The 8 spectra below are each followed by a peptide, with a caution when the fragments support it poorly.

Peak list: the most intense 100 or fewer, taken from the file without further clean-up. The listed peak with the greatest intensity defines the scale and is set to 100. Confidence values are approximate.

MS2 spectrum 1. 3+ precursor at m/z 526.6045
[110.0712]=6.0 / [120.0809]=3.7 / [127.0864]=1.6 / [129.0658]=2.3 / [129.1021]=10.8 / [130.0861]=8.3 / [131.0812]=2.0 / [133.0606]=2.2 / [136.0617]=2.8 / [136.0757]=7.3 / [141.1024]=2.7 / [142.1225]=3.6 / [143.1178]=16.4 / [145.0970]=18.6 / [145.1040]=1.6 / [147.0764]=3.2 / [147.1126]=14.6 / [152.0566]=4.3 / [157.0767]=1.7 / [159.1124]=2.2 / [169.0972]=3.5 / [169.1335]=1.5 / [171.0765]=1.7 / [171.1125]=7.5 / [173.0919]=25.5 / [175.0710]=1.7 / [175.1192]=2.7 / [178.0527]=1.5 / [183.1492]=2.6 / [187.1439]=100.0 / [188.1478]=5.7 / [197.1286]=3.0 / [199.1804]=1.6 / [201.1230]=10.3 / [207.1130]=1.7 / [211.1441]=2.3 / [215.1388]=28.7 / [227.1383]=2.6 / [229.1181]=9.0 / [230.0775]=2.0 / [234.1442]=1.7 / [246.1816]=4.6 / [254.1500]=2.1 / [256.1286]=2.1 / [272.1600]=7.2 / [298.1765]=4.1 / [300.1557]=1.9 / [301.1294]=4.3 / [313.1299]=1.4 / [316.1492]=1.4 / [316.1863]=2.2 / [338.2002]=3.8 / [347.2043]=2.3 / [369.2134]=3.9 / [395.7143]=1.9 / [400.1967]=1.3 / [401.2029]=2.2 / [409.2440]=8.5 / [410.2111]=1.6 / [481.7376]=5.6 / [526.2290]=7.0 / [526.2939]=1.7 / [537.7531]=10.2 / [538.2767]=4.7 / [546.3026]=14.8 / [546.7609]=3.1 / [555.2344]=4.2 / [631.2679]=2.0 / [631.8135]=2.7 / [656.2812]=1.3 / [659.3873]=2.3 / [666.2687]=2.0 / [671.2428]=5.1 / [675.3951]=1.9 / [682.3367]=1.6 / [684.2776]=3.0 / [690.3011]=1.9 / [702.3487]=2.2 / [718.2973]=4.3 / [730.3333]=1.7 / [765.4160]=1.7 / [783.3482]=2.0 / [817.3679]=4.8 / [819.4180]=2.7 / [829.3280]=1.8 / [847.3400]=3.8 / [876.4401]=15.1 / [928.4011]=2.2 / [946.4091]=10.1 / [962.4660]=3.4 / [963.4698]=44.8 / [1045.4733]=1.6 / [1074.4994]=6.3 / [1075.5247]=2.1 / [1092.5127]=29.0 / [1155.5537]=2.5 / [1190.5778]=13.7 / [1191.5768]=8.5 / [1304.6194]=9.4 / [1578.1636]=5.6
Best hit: TLTAVESGC(cam)IHYVK (confident)
Assignments:
187.14	a2
963.47	y8
1092.51	y9
215.14	b2
173.09	TA internal
145.10	TA-CO internal
143.12	AV-CO internal
876.44	y7
546.30	y4
147.11	y1
129.10	y1-H2O
201.12	VE-CO internal
537.75	y9-H2O^2
229.12	VE internal
409.24	y3
130.09	y1-NH3
171.11	AV internal
136.08	imm. Y
272.16	TAV internal
1074.50	y9-H2O
110.07	imm. H
188.15	a2 isotope
246.18	y2
301.13	HY internal
298.18	b3-H2O
369.21	b4-H2O
546.76	y9^2
197.13	b2-H2O
631.81	y11^2
819.42	y6
659.39	y5
316.19	b3
401.20	TAVE internal
254.15	TAV-H2O internal
300.16	AVE internal
410.21	y6^2
682.34	y12^2
316.15	VES internal
400.20	HYV internal

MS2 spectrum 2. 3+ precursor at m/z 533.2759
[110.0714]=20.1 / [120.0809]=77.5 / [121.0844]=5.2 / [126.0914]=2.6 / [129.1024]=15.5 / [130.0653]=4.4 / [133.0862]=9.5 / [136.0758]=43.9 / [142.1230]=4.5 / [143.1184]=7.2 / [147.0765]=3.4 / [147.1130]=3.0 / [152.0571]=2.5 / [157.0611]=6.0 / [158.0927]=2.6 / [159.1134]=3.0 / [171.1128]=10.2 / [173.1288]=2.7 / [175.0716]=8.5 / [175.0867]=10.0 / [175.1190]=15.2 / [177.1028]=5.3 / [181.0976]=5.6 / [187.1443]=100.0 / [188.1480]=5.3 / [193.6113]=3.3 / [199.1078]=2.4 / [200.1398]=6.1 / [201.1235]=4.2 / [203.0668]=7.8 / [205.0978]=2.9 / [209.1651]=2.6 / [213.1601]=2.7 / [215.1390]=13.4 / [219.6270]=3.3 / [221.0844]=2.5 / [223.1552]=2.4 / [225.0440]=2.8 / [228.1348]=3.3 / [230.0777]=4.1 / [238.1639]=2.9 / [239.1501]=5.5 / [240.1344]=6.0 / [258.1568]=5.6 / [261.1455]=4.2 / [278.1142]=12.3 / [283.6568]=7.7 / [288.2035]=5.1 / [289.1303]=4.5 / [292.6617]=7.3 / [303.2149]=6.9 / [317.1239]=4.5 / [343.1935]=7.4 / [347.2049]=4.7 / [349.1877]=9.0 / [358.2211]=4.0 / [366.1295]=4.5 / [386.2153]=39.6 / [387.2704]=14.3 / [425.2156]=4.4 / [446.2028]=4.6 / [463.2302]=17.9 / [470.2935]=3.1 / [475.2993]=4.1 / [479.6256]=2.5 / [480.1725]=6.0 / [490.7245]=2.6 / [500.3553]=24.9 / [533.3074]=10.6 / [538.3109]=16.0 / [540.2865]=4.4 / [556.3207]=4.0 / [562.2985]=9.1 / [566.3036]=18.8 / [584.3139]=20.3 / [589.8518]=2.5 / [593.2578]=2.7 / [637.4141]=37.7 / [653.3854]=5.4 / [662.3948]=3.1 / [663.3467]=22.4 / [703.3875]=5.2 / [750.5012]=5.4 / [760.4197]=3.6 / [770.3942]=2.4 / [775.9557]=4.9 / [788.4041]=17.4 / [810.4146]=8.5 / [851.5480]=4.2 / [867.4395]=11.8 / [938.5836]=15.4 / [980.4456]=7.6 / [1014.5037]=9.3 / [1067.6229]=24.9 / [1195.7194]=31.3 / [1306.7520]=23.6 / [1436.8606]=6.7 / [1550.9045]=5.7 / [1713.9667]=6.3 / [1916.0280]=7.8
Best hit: RTQPTFGFTVNW(ox)K (fairly confident)
Assignments:
120.08	imm. F
386.22	b3
663.35	y5
584.31	b5
566.30	b5-H2O
463.23	y3
788.40	b7
129.10	y1-H2O
867.44	y7
1014.50	y8
562.30	y4
349.19	y2
810.41	y6
283.66	b5-H2O^2
292.66	b5^2
258.16	b2
121.08	imm. F isotope
446.20	y3-NH3
425.22	y7-H2O^2
358.22	a3
556.32	a5
193.61	b3^2
147.11	y1
770.39	b7-H2O

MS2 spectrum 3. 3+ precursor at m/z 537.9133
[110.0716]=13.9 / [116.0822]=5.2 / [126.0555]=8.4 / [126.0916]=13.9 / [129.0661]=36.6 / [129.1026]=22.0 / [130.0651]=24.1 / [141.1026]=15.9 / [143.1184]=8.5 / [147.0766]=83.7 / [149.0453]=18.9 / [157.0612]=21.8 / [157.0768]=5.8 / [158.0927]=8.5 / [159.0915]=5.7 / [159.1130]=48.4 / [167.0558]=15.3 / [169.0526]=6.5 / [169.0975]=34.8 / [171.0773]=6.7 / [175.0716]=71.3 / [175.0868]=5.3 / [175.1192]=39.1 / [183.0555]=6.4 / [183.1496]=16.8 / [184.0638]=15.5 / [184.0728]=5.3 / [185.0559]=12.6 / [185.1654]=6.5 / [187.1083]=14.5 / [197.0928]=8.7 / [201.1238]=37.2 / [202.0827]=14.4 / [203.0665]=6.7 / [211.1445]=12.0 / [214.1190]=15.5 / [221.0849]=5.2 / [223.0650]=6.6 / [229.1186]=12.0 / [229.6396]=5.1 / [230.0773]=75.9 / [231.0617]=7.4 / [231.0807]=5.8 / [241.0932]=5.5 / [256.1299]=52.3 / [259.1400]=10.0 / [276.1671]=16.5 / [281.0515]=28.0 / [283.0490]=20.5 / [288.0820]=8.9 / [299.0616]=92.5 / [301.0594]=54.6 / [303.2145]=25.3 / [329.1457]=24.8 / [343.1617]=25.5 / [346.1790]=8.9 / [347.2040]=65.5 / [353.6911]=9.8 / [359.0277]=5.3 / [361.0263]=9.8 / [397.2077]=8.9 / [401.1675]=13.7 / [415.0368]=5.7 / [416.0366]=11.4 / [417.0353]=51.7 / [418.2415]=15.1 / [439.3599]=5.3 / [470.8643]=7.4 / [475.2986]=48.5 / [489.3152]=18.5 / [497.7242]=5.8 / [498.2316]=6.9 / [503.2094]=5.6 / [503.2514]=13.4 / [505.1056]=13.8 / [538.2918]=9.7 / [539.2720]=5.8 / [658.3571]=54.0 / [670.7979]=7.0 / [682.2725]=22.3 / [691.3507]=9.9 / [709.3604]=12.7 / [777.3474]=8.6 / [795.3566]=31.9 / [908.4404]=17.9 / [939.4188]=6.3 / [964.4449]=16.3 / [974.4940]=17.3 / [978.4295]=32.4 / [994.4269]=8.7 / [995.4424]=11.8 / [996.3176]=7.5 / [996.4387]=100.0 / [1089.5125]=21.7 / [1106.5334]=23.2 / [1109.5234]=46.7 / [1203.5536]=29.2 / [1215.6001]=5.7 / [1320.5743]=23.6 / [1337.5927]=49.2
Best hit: unknown

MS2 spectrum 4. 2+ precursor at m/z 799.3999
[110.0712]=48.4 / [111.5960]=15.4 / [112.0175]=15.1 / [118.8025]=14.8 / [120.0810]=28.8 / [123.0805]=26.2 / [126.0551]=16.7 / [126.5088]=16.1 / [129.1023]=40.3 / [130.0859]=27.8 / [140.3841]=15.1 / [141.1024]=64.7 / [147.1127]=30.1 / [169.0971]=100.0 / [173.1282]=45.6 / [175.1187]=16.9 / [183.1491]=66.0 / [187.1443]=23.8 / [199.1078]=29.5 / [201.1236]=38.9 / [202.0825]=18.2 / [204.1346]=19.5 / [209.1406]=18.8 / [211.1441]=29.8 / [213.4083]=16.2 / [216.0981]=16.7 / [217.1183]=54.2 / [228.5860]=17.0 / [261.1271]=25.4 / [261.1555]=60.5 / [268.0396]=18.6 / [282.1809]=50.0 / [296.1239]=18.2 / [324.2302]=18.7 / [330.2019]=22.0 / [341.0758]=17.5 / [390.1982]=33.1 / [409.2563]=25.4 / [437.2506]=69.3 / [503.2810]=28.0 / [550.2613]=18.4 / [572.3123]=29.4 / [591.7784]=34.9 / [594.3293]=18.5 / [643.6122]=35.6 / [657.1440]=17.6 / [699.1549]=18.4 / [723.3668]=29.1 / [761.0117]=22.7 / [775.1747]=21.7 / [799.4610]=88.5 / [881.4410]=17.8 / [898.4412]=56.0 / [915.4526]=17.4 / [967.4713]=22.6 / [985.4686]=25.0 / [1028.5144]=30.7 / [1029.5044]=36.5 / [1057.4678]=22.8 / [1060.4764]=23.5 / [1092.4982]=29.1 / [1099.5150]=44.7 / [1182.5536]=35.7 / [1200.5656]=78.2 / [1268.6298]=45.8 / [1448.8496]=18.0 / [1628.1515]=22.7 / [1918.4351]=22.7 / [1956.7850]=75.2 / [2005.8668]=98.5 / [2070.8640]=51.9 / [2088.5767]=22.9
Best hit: no reliable match

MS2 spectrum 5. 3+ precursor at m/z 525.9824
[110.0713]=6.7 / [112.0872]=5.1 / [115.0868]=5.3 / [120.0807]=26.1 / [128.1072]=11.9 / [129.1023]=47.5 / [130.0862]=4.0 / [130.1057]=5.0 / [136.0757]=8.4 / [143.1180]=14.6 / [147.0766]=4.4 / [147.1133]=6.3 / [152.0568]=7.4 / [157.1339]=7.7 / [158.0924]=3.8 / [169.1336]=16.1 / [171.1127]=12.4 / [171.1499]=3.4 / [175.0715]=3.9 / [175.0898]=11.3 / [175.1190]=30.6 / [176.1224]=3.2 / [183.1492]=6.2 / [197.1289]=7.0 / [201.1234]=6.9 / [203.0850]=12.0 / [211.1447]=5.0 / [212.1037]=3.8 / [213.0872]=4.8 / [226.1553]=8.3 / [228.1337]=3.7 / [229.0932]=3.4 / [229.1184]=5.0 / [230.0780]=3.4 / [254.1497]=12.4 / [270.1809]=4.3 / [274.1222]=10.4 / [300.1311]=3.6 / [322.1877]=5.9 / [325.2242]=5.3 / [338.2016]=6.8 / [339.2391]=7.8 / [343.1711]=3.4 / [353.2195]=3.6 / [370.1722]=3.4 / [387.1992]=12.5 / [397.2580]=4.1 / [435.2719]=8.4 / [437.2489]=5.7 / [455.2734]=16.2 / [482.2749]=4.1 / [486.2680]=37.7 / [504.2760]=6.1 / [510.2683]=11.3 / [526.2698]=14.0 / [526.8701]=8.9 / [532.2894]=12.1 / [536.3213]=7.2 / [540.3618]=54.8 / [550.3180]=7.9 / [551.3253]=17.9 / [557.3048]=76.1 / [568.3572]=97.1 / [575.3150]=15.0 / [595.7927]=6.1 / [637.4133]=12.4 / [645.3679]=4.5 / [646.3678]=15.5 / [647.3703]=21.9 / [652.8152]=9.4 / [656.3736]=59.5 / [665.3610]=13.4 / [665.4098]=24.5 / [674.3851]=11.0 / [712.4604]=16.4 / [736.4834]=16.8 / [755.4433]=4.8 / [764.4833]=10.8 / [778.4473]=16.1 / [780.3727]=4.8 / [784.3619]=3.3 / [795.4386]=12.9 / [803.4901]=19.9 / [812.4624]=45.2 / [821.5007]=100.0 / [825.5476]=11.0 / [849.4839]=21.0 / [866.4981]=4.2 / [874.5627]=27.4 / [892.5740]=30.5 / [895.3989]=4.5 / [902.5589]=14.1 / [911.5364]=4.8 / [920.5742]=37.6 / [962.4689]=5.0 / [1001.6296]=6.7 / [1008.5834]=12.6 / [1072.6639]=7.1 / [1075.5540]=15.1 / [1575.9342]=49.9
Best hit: not identified

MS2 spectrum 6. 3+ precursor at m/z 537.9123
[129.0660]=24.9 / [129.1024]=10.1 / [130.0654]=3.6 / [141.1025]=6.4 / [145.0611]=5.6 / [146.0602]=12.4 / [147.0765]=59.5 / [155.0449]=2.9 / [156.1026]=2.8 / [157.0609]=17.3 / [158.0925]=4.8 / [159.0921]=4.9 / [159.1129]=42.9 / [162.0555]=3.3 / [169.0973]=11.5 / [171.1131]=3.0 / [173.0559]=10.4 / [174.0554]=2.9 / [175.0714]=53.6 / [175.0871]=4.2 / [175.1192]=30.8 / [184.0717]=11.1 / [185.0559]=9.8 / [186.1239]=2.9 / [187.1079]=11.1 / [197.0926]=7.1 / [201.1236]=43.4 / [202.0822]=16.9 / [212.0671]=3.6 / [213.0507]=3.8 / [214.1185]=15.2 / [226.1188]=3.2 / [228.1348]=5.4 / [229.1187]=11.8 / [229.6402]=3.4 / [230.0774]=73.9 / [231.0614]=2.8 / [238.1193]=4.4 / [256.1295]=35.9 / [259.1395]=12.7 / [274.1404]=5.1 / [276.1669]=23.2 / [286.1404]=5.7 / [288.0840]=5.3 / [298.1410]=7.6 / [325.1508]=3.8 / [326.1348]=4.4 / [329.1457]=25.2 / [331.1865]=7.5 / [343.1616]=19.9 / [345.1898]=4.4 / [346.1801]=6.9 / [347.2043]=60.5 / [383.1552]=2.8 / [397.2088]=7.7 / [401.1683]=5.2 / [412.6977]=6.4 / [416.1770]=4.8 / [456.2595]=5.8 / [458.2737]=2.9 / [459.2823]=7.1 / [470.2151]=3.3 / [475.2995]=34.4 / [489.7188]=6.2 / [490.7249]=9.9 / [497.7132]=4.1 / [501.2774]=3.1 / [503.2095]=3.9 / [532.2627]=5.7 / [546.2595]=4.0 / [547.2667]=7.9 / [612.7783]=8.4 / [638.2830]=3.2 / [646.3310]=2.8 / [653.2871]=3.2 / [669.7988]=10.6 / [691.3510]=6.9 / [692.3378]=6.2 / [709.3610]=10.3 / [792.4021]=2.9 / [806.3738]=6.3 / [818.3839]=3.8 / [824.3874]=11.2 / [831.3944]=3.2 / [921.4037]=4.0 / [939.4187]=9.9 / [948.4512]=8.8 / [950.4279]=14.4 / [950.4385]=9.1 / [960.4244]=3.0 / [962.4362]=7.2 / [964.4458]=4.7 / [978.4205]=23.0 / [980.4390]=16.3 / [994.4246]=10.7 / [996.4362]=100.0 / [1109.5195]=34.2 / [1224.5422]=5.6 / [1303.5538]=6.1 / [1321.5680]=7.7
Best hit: no reliable match

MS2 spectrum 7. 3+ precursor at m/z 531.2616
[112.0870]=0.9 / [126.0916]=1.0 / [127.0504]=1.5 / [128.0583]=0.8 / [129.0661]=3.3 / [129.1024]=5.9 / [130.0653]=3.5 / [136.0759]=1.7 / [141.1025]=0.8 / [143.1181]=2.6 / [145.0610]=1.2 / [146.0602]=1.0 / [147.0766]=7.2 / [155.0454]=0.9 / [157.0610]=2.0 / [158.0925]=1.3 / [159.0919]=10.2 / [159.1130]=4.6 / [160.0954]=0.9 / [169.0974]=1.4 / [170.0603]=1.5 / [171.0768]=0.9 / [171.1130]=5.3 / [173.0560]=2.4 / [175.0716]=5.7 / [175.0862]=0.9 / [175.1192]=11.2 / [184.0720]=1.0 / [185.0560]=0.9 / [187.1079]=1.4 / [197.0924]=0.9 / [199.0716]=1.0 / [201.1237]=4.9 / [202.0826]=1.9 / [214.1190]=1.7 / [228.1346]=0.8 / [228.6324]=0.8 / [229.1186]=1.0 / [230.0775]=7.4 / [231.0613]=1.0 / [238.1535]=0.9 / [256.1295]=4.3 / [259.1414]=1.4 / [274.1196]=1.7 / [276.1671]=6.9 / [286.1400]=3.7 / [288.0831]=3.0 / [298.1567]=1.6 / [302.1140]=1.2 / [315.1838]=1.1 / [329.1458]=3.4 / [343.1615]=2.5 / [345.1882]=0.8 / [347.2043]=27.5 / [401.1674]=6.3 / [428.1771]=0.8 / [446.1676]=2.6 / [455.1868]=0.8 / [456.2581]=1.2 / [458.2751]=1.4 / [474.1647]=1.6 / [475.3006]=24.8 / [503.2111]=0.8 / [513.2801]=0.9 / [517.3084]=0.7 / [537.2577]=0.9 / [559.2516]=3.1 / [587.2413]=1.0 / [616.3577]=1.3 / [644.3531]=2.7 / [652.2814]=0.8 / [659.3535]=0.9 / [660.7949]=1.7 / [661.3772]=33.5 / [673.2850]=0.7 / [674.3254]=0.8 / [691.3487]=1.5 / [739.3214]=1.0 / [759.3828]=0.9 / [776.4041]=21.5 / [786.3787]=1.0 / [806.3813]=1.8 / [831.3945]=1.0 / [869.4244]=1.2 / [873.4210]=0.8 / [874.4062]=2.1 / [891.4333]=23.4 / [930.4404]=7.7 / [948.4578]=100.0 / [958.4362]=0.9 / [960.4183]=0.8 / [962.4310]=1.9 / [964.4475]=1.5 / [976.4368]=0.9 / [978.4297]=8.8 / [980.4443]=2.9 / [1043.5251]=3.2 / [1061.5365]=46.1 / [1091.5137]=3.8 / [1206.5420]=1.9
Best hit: unidentified

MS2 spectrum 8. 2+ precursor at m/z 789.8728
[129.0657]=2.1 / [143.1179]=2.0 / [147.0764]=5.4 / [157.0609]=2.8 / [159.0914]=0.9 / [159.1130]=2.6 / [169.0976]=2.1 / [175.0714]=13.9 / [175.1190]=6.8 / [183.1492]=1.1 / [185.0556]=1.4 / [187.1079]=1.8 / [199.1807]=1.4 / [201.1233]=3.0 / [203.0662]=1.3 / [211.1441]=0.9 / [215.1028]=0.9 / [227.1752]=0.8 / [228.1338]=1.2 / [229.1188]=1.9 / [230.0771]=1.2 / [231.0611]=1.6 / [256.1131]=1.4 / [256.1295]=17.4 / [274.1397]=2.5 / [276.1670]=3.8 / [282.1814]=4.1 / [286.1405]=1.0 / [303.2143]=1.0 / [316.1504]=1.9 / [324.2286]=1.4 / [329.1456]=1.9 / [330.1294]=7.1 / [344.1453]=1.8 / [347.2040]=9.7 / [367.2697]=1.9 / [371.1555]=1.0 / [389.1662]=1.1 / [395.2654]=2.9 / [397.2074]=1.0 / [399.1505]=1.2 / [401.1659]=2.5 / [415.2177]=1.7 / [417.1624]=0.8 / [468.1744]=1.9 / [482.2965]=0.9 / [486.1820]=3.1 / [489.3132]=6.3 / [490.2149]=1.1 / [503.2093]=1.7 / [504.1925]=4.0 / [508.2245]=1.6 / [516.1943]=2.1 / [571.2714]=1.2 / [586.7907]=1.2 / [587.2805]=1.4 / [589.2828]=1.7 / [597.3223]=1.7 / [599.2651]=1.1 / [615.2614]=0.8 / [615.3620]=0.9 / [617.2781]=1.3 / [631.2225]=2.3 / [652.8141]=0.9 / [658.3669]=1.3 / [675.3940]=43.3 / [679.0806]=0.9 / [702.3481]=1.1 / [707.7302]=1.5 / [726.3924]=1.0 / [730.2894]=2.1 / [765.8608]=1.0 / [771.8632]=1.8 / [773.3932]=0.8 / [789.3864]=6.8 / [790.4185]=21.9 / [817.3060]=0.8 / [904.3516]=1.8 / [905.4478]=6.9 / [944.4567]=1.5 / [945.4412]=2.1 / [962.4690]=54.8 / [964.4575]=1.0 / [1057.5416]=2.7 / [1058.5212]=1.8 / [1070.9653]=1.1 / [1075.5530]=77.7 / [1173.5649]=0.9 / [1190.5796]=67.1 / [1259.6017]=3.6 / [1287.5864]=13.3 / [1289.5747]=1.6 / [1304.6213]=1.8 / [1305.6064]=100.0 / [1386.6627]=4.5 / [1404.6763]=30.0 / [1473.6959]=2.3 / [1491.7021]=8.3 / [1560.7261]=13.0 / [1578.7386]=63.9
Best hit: no confident match

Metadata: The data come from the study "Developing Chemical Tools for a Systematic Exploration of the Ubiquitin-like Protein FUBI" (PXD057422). Sample origin: Homo sapiens. Proteins were subjected to digestion with trypsin. The mass spectrometer was Orbitrap Exploris 480. Processing: isotope clusters collapsed and converted to charge 1; other peaks left as measured.